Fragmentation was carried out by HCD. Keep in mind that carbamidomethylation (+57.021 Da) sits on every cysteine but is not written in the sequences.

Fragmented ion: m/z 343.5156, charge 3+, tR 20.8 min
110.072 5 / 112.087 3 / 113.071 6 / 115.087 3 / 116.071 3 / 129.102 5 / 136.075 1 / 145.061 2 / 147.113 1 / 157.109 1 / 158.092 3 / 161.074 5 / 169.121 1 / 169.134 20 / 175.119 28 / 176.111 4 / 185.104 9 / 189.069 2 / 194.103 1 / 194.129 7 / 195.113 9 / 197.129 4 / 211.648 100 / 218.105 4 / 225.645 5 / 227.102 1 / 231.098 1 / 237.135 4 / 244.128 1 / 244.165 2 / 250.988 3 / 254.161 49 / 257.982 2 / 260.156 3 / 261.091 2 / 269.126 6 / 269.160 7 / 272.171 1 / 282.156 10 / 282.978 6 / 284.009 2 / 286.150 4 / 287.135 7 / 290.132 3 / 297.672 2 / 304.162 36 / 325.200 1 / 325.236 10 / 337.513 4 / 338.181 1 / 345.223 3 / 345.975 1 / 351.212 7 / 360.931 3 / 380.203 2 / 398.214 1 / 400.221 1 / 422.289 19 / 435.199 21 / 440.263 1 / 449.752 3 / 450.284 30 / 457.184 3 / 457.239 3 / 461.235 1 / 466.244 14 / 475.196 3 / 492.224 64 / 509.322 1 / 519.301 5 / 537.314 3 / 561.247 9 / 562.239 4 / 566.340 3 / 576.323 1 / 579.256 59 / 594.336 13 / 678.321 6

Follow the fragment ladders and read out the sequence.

A precursor at m/z 343.5156 with charge 3+ means a neutral mass of 1027.525 Da.

y series, read from the C-terminus, beginning at water plus a proton (19.018):
y1 175.119: +156.101 = R
y2 304.162: +129.043 = E
y3 435.199: +131.037 = M
y4 492.224: +57.025 = G
y5 579.256: +87.032 = S
y6 678.321: +99.065 = V
Last y ion to MH+: 350.21 = unidentified residues

For the b series, read from the N-terminus and start from a proton (1.007):
b2 254.161: +253.154 = a gap consistent with P + R
b3 351.212: +97.051 = P
b4 450.284: +99.072 = V
b5 537.314: +87.030 = S
b6 594.336: +57.022 = G
From the end of the b ladder to the whole peptide (MH+, less water): 416.19 = unidentified residues

Result: [253.154 Da]PVSGMER, incomplete where a mass is shown.

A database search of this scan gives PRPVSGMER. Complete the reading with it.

253.154 Da is PR, whose residues add up to 253.154.
Its calculated mass is 1027.523 Da, and the precursor gives 1027.525.

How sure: 99%
Marked peaks: imm R-NH3 (112.087), int(SG) (145.061), y1-H2O+ (157.109), y1-NH3+ (158.092), int(GM-CO) (161.074), int(PV-CO) (169.134), y1+ (175.119), b3++ (176.111), int(GM) (189.069), int(PV) (197.129), y3++ (218.105), b4++ (225.645), b2-NH3+ (237.135), int(VSG) (244.128), b2+ (254.161), b5-H2O++ (260.156), int(ME) (261.091), b5++ (269.160), y2-H2O+ (286.150), y2-NH3+ (287.135), y5++ (290.132), b6++ (297.672), y2+ (304.162), prec-H2O+++ (337.513), b3+ (351.212), a4+ (422.289), y3+ (435.199), int(RPVS) (440.263), b4+ (450.284), y8-H2O++ (457.239), y8++ (466.244), y4-NH3+ (475.196), y4+ (492.224), a5+ (509.322), b5-H2O+ (519.301), b5+ (537.314), y5-H2O+ (561.247), a6+ (566.340), b6-H2O+ (576.323), y5+ (579.256), b6+ (594.336), y6+ (678.321)